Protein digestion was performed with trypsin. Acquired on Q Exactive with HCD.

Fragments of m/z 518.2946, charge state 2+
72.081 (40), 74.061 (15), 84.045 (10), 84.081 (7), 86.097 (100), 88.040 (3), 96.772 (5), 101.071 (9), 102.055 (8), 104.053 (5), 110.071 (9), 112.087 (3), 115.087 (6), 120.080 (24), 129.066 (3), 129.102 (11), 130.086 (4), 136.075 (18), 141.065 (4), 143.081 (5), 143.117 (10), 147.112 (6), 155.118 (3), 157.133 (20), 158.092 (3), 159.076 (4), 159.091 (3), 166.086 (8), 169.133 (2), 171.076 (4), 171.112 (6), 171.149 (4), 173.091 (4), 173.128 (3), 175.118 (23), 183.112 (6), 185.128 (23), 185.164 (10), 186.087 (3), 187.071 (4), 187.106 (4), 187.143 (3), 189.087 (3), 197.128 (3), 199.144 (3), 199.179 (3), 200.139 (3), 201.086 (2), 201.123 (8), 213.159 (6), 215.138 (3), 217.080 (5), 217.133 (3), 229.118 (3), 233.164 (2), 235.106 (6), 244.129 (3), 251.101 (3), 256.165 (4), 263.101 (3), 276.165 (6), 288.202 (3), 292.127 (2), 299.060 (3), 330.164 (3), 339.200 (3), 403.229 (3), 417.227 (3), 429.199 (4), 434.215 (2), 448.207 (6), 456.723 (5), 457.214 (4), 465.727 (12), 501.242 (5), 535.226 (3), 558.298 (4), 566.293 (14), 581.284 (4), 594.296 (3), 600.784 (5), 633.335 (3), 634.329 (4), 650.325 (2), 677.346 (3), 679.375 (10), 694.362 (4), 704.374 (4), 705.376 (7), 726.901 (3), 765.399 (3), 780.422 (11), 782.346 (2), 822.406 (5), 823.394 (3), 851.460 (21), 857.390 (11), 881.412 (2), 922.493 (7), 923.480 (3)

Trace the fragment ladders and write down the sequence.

The precursor ion (m/z 518.2946, charge 2+) has a neutral mass of 1034.575 Da.

y ladder (C-terminus first), start = water + proton (19.018):
y1 175.118: +156.100 = R
y3 403.229: +228.111 = a gap that fits D + L/I, or E + V, or M + P (order open)
y4 566.293: +163.064 = Y
y5 679.375: +113.082 = L/I
y6 780.422: +101.047 = T
y7 851.460: +71.038 = A
y8 922.493: +71.033 = A
Difference between MH+ and the last y ion: 113.09 = L/I

In the b series, reading runs from the N-terminus and begins at a proton (1.007):
b2 185.128: +184.121 = a gap that fits A + L/I (order open)
b3 256.165: +71.037 = A

From these steps alone: LAATLY<228.111>R. L is written for L/I.

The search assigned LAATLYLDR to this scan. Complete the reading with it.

228.111 Da is LD, whose residues add up to 228.111.
Its calculated mass is 1034.576 Da, and the precursor gives 1034.575.

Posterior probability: 99%
Peaks accounted for: 74.061 = Imm-T | 86.097 = Imm-L/I | 88.040 = Imm-D | 112.087 = Imm-R-NH3 | 136.075 = Imm-Y | 157.133 = a2 | 158.092 = y1-NH3 | 175.118 = y1 | 185.128 = b2 | 244.129 = int AAT | 256.165 = b3 | 339.200 = b4-H2O | 403.229 = y3 | 417.227 = y7-H2O++ | 566.293 = y4 | 679.375 = y5 | 780.422 = y6 | 851.460 = y7 | 922.493 = y8